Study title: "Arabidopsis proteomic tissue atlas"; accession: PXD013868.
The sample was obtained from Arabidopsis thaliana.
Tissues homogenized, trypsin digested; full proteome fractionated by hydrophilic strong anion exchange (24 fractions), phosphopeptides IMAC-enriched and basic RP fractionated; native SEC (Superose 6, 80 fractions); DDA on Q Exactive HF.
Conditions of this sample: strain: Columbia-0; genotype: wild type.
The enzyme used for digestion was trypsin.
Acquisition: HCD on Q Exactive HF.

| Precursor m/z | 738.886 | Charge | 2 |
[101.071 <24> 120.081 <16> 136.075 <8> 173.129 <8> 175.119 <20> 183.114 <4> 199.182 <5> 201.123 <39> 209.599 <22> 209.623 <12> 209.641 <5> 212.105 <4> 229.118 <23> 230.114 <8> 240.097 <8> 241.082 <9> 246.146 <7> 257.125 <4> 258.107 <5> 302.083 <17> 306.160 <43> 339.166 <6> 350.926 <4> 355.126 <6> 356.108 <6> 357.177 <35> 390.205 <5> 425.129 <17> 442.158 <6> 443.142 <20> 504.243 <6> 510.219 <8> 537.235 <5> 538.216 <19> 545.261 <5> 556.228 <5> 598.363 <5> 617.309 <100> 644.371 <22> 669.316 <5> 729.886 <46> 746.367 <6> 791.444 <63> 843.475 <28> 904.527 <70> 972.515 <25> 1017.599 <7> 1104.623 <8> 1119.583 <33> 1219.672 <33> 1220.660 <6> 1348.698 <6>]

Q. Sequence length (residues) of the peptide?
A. It contains 12 residues.

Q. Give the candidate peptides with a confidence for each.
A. QEDSIIFNLLER (99%)

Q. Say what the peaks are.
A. 904.527 [y7]; 791.444 [y6]; 729.886 [precursor-H2O++]; 201.123 [int. SI]; 1219.672 [y10]; 101.071 [a1]; 644.371 [y5]; 175.119 [y1]; 443.142 [b4-NH3]; 120.081 [immonium F]; 241.082 [b2-NH3]; 1104.623 [y9]; 240.097 [b2-H2O]; 230.114 [a2]; 173.129 [int. SI-CO]; 1017.599 [y8]; 442.158 [b4-H2O]; 355.126 [b3-H2O]; 356.108 [b3-NH3]; 1348.698 [y11]; 556.228 [b5-NH3]; 258.107 [b2]; 669.316 [b6-NH3]; 183.114 [int. SI-H2O]

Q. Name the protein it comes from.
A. Chorismate mutase 3, chloroplastic (CM3, Q9C544), residues 81 to 92; number of other genes with the same peptide: 1.

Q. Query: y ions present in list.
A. y1, y5, y6, y7, y8, y9, y10 and y11.